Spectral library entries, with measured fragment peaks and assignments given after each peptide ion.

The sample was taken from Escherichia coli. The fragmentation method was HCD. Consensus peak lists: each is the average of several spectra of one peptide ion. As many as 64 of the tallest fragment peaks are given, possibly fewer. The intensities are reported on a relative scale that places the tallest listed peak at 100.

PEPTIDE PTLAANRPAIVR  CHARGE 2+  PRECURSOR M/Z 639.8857
101.0710	8	?
110.0713	31	?
112.0870	9	immonium R-NH3
116.0708	6	?
120.0809	32	?
129.1024	22	?
130.0865	12	?
136.0759	22	?
141.1024	6	internal PA-CO
147.1130	17	?
155.0819	7	?
156.0769	5	?
157.1337	6	?
158.0925	10	y1-NH3
165.1025	11	?
167.0819	12	?
169.0973	7	internal PA
169.1336	7	?
171.1130	33	a2
173.1287	12	?
175.1191	100	y1
181.0972	26	b2-H2O
187.1444	9	internal TL-CO
189.0871	8	?
195.0764	24	?
197.1289	7	internal TL-H2O
199.1080	44	b2
201.1234	13	?
215.1393	8	internal TL
217.0819	7	?
221.1292	6	?
227.1026	10	?
253.0936	6	?
259.0748	20	?
290.1466	8	?
294.1812	23	b3-H2O
312.1919	10	b3
373.1836	5	?
374.1024	9	?
383.2297	8	b4
393.1413	9	?
411.1513	8	?
427.2053	41	?
457.1376	11	?
542.2298	20	?
555.3616	28	y5
574.7716	9	?
591.3598	6	y11++
599.2676	7	?
617.8724	6	?
630.8797	8	precursor-H2O++
631.3799	12	?
655.3177	25	?
802.3845	16	?
808.4770	10	y7-NH3
837.3938	6	?
879.5176	21	y8-NH3
908.4212	7	?
950.5557	29	y9-NH3
977.5903	6	?
1063.6387	17	y10-NH3
1076.6650	14	a11
1104.6512	7	b11
1164.6863	17	y11-NH3
Estimated confidence: almost certain

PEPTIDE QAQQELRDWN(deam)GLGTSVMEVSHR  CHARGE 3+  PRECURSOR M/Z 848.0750
175.1189	24	y1
182.0924	16	b2-H2O
183.0764	9	b2-NH3
200.1029	20	b2
310.1506	7	b3-H2O
311.1344	21	b3-NH3
312.1773	8	y2
328.1610	19	b3
379.6840	8	y6++
399.2094	26	y3
439.1931	9	b4-NH3
472.7346	8	y8++
476.2351	11	b8-H2O++
498.2782	32	y4
523.2603	7	y9++
551.7690	11	y10++
555.7714	6	?
568.2357	13	b5-NH3
626.7886	40	b10-H2O++
627.3141	51	y5
636.8211	7	y12++
655.2966	8	b11-H2O++
686.3251	7	?
711.8415	6	b12-H2O++
712.3400	6	b12-NH3++
740.3519	7	y6-H2O
758.3605	100	y6
815.3649	6	?
825.3845	6	?
825.8832	8	?
836.3991	25	?
837.4134	12	b7-NH3
842.0713	72	precursor-H2O+++
857.4287	40	y7
922.9389	12	y16++
943.4264	8	?
944.4601	64	y8
952.4478	17	b8-NH3
969.4740	13	b8
979.4803	18	y17++
1044.0034	18	y18++
1045.5077	27	y9
1060.5564	6	?
1071.4849	10	?
1084.5150	6	y10-H2O
1099.5237	13	y19-NH3++
1102.5302	67	y10
1108.0312	24	y19++
1138.5280	18	b9-NH3
1155.5522	16	b9
1163.0562	7	y20-H2O++
1163.5521	18	y20-NH3++
1172.0616	27	y20++
1207.5800	13	y21++
1215.6140	9	y11
1253.5583	11	b10-NH3
1254.5802	9	b10-NH3 13C
1270.5835	10	b10
1272.6356	55	y12
1310.5762	31	b11-NH3
1327.6034	10	b11
1387.6639	18	y13
1423.6604	12	b12-NH3
1480.6827	7	b13-NH3
Estimated confidence: almost certain

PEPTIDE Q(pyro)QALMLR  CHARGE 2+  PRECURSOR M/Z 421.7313
60.0453	2	?
69.0707	3	?
70.0659	33	?
72.0815	47	?
74.0608	4	?
84.0451	27	a1
84.0814	12	?
86.0971	100	immonium L/I
101.0714	3	immonium Q
102.0554	7	?
104.0533	4	immonium M
110.0717	10	?
116.0709	2	?
120.0810	12	?
129.0660	22	?
129.1025	11	?
130.0502	6	?
130.0650	12	?
130.0864	6	?
136.0759	10	?
141.1024	2	?
143.1180	4	?
147.1128	9	?
148.0605	20	?
157.1336	11	internal AL-CO
158.0923	4	y1-NH3
159.0916	5	?
170.0602	4	?
171.1129	2	?
173.1285	5	?
175.1191	33	y1
183.1494	6	?
185.1286	4	internal AL
185.1649	7	?
187.1440	3	?
195.0759	5	?
197.1287	4	?
201.0870	3	?
201.1234	2	?
211.1442	3	?
212.1029	10	a2
213.1599	5	?
214.1187	6	?
215.1393	3	?
217.1367	5	?
219.0977	12	?
223.0713	3	b2-NH3
228.0980	2	?
240.0978	37	b2
260.1968	3	?
271.1760	5	y2-NH3
283.1405	4	a3
288.2029	26	y2
311.1349	34	b3
313.1870	7	internal QAL
379.1991	2	?
396.2250	3	a4
412.2552	3	?
419.2436	41	y3
424.2193	3	b4
426.2712	5	?
525.3404	3	?
532.3278	11	y4
603.3651	13	y5
Estimated confidence: almost certain

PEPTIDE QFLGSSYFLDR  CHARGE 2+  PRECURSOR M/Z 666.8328
101.0715	13	a1
104.0534	9	?
110.0717	34	?
120.0811	47	immonium F
129.0664	8	?
129.1026	32	?
133.0610	10	?
136.0760	12	immonium Y
143.1181	9	internal LG-CO
145.0609	8	internal GS
147.1128	10	?
155.1180	30	?
158.0926	8	y1-NH3
169.0975	7	?
171.1130	10	internal LG
175.1192	59	y1
185.1654	8	?
186.0887	8	?
186.1240	26	?
200.1033	9	?
201.1234	8	?
203.1214	41	?
214.1188	12	?
216.0978	9	?
230.1292	48	?
231.1138	47	?
242.1499	11	?
244.0930	13	?
248.1395	45	a2
253.0931	11	?
258.1240	33	b2-H2O
259.1081	7	b2-NH3
260.1064	11	?
276.1345	18	b2
290.1454	8	y2
299.1713	11	?
341.2184	9	?
371.2082	7	b3-H2O
372.1917	16	b3-NH3
389.2195	10	b3
403.2309	10	y3
422.2243	15	?
521.2933	12	?
550.3000	17	y4
614.3094	6	?
620.3622	7	?
657.8261	33	precursor-H2O++
691.3992	15	?
713.3620	18	y5
720.3727	8	?
728.3995	12	?
800.3939	27	y6
832.4575	15	?
856.5232	7	?
861.5052	25	?
887.4249	23	y7
926.4372	7	y8-H2O
935.4894	11	?
944.4481	100	y8
1031.6134	9	?
1057.5316	72	y9
1102.6478	20	?
1119.5842	8	?
1204.6016	8	y10
Estimated confidence: almost certain